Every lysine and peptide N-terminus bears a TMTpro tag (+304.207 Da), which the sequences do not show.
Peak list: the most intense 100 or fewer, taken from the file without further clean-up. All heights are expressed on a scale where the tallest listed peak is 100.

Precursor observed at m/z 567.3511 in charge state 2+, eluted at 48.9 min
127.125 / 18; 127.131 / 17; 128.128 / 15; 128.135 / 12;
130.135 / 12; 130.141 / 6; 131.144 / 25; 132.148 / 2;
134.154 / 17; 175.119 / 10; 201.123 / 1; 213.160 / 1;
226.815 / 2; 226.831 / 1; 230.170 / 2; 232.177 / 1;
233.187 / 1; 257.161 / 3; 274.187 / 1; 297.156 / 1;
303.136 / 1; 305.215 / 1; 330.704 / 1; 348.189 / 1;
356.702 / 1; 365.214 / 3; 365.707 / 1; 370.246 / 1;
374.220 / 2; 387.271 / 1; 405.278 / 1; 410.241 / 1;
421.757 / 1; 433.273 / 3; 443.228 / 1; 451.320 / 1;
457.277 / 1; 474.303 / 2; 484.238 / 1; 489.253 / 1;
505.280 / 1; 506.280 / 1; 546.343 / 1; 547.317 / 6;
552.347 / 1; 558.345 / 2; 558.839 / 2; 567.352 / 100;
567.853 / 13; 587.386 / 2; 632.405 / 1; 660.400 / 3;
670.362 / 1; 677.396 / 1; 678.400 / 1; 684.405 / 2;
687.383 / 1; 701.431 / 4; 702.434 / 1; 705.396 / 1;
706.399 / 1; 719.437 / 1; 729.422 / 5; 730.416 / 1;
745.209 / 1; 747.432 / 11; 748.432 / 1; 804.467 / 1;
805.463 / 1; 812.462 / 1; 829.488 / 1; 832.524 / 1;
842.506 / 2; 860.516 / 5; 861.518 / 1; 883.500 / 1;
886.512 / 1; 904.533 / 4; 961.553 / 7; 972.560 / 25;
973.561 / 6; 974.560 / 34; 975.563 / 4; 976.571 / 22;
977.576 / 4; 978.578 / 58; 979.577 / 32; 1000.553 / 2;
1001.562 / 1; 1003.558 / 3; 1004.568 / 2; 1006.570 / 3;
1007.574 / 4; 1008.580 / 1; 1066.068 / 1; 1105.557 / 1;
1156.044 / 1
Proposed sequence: QNLSIVR - uncertain, 50%; alternatively QNISLVR - uncertain, 50%
The sequence fits with Ile and with Leu.
Observed mass: 1132.688 Da
Peaks accounted for under the best match:
| m/z | ion |
|---|---|
| 127.125 | reporter |
| 127.131 | reporter |
| 128.128 | reporter |
| 128.135 | reporter |
| 130.135 | reporter |
| 130.141 | reporter |
| 131.144 | reporter |
| 132.148 | reporter |
| 134.154 | reporter |
| 175.119 | y1 |
| 257.161 | y2-17 |
| 274.187 | y2 |
| 305.215 | cleaved tag |
| 370.246 | y3-17 |
| 387.271 | y3 |
| 405.278 | a1 |
| 433.273 | b1 |
| 457.277 | y4-17 |
| 474.303 | y4 |
| 547.317 | b2 |
| 558.345 | precursor-18(2+) |
| 558.839 | precursor-17(2+) |
| 567.352 | precursor(2+) |
| 567.853 | precursor(2+) M+1 |
| 587.386 | y5 |
| 632.405 | a3 |
| 660.400 | b3 |
| 684.405 | y6-17 |
| 701.431 | y6 |
| 702.434 | y6 M+1 |
| 719.437 | a4 |
| 729.422 | b4-18 |
| 747.432 | b4 |
| 748.432 | b4 M+1 |
| 832.524 | a5 |
| 842.506 | b5-18 |
| 860.516 | b5 |
| 861.518 | b5 M+1 |

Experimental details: Proteolytic enzyme: trypsin. The measurements were made on Orbitrap Fusion Lumos.